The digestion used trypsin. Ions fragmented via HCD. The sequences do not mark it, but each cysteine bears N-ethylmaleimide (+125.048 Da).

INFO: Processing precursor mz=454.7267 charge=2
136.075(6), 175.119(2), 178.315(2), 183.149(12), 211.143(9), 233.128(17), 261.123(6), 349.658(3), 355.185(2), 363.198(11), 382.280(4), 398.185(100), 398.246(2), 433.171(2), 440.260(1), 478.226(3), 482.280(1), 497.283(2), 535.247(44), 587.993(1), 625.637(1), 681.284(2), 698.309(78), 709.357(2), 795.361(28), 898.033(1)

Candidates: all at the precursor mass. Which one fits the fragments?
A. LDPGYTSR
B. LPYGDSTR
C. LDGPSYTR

B, sequence LPYGDSTR. How many b and y ions does each candidate match? 4 for A, 9 for B and 3 for C.

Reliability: confident
Matched peaks: 398.185: y7 2+, 698.309: y6, 535.247: y5, 795.361: y7, 233.128: int. PY-CO, 183.149: a2, 363.198: y3, 211.143: b2, 261.123: int. PY, 136.075: Imm-Y, 349.658: y6 2+, 478.226: y4, 175.119: y1, 433.171: int. PYGD, 681.284: y6-NH3